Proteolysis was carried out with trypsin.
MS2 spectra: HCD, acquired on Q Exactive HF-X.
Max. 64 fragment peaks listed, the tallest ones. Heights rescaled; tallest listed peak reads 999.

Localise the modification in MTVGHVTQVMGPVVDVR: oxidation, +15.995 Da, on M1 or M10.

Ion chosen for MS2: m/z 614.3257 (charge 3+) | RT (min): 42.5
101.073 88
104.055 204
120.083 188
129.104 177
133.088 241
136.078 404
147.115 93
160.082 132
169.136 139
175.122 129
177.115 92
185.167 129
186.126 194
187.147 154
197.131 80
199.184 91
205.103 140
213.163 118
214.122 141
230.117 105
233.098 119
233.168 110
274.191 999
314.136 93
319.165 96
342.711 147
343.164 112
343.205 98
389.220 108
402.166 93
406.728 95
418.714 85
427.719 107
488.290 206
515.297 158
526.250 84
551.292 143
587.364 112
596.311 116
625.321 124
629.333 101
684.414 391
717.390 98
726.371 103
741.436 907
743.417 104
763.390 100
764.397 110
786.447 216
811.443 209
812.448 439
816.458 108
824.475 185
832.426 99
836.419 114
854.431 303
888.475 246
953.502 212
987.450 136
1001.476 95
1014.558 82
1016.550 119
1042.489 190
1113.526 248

Judged by b8 at 854.431, y8 at 888.475 and b9 at 953.502, the fit is to M10 and not to M1. The modification sits at M10, so the peptide is MTVGHVTQVM[Oxidation]GPVVDVR.

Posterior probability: 0.99
Annotated peaks:
Q immonium: 101.07
M immonium: 104.06
int PV-CO: 169.14
y1: 175.12
int PV: 197.13
a2: 205.10
int TQ: 230.12
b2: 233.10
y2: 274.19
y6++: 342.71
y3: 389.22
b8-H2O++: 418.71
b8++: 427.72
y4: 488.29
b5: 526.25
y5: 587.36
b6: 625.32
y6: 684.41
b7: 726.37
y7: 741.44
y8-CH4SO: 824.48
b8-H2O: 836.42
b8: 854.43
y8: 888.48
b9: 953.50